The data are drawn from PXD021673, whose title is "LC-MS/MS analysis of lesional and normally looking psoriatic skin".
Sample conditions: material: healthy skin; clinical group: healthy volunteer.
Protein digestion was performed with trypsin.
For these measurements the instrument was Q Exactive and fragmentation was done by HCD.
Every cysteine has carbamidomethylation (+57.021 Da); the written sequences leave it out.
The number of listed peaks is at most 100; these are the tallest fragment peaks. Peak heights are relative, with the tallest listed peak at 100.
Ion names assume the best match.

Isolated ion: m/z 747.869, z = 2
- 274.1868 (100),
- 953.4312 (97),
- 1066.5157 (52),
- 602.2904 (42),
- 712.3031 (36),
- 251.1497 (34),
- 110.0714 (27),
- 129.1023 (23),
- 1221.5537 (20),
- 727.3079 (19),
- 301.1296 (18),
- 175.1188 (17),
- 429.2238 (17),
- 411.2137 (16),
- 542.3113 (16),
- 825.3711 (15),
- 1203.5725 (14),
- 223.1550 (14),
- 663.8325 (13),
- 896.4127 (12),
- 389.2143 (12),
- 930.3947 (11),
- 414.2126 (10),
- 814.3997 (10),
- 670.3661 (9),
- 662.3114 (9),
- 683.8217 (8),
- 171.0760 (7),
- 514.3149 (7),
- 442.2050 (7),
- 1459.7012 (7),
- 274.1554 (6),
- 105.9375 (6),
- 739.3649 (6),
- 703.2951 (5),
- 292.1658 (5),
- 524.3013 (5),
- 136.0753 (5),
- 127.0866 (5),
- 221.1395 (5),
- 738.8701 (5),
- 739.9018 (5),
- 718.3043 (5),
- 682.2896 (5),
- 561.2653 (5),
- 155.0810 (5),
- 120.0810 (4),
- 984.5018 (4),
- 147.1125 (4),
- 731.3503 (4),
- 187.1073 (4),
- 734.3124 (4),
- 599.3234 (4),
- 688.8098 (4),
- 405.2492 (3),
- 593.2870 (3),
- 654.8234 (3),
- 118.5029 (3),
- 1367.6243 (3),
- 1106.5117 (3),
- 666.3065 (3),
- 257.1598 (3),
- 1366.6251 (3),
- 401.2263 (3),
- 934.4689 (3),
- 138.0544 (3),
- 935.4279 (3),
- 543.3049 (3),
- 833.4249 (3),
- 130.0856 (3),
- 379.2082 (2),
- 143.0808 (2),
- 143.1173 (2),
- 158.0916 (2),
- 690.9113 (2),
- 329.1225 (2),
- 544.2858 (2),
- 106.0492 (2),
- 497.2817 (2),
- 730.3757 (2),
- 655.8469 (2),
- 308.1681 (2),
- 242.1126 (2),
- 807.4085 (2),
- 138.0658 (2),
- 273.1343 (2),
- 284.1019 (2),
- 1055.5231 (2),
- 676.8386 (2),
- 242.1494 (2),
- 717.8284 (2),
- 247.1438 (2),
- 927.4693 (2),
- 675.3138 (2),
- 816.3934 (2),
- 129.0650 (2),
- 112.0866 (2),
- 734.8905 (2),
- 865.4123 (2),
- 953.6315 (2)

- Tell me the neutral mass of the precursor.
  1493.723 Da, from (m/z − 1.00728) × 2.

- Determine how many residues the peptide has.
  Residues: 13.

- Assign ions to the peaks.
  110.0714: imm H
112.0866: imm R-NH3
129.0650: int(GA)
136.0753: imm Y
158.0916: y1-NH3
175.1188: y1
223.1550: int(HL-CO)
242.1494: int(LGA)
251.1497: int(HL)
257.1598: y2-NH3
273.1343: int(YH-CO)
274.1554: b2-H2O
274.1868: y2
292.1658: b2
301.1296: int(YH)
379.2082: int(HLGA)
389.2143: y3
401.2263: a3
411.2137: b3-H2O
414.2126: int(YHL)
429.2238: b3
514.3149: a4
524.3013: b4-H2O
542.3113: b4
561.2653: y5
593.2870: y11-H2O++
599.3234: b5
602.2904: y11++
662.3114: y6
670.3661: b6
675.3138: y12-NH3++
683.8217: y12++
738.8701: precursor-H2O++
739.3649: precursor-NH3++
816.3934: b7-NH3
825.3711: y7
833.4249: b7
896.4127: y8
934.4689: b8
935.4279: y9-H2O
953.4312: y9
1066.5157: y10
1203.5725: y11
1221.5537: b11
1366.6251: y12
1367.6243: y12 iso1

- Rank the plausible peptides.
  KYHLGAYTGDDVR - confident, 99%

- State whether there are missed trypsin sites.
  1 altogether: after K1.